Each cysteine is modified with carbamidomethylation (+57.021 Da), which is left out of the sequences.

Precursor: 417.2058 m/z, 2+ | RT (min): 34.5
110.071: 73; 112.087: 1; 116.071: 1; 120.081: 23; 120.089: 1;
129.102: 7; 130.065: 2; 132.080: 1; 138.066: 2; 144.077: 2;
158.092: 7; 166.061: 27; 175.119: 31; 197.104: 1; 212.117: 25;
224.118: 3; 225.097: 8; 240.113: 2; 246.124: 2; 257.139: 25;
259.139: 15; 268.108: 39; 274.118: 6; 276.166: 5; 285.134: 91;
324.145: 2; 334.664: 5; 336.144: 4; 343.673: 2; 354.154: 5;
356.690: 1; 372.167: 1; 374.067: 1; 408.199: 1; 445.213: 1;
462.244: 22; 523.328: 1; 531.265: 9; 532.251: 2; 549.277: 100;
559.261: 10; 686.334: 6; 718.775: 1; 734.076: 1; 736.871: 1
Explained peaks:
ion	m/z
y1+	175.12
y2+	276.17
y3+	462.24
y4+	549.28
y5+	686.33
y5++	343.67
b2+	285.13
b3+	372.17
y1-NH3+	158.09
y2-NH3+	259.14
y4-H2O+	531.27
y4-NH3+	532.25
y5-H2O++	334.66
b3-H2O+	354.15
a2+	257.14
precursor-H2O++	408.20
int HS-CO	197.10
int HS	225.10
int SW-CO	246.12
int SW	274.12
Imm-H	110.07
Imm-R-NH3	112.09
Imm-F	120.08
Suggested sequence: FHSWTR
ID confidence: very strong, 99%
Theoretical neutral mass: 832.3980 Da
Cleavages seen: 5 of 5
From protein: Neurofilament heavy polypeptide (NEFH, P12036)
Location: 47-52
Protein's organism: Homo sapiens
Precursor neutral mass: 832.397 Da
Order not fixed by the main ion series: none

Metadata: The origin of the sample is Homo sapiens. Fragmented by HCD.